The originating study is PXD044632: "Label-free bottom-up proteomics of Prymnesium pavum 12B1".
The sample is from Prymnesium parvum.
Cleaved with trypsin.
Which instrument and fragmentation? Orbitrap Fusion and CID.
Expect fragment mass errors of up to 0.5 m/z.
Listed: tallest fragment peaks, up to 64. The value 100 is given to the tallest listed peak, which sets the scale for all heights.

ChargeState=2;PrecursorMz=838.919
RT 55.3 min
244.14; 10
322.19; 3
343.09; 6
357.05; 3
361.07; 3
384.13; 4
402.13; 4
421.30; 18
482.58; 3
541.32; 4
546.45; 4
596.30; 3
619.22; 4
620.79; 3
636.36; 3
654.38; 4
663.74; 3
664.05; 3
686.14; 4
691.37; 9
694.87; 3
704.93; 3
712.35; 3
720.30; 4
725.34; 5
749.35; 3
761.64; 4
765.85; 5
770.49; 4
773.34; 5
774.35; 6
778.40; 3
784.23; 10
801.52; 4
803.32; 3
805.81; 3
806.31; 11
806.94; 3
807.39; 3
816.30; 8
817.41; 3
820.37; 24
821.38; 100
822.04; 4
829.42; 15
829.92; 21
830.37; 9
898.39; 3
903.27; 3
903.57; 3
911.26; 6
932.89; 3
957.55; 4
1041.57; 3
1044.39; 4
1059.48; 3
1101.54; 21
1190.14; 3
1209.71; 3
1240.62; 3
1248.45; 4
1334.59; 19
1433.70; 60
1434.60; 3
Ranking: {"VGSANFGSSHNYIVPK": "85%", "VGASNFGSSHNYIVPK": "15%"}
Two adjacent residues could be the other way round.
PTMs: none; Elemental formula: C75H113N21O23; Calculated mass: 1675.8318 Da; Share of listed intensity explained: 30%; Bond coverage: 6 of 15; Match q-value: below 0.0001; Source protein: PSP proline-rich domain-containing protein (AB1Y20_021973, A0AB34JI11); Residues: 483-498; Organism: Prymnesium parvum
Identified fragments for the leading candidate: 1433.70 y13 | 829.92 prec-H2O^2+ | 1101.54 y10 | 1334.59 b13 | 244.14 b3 or y2 | 343.09 y3 | 957.55 y8 | 619.22 y5 | 720.30 b8 | 807.39 b9 | 1434.60 y13 13C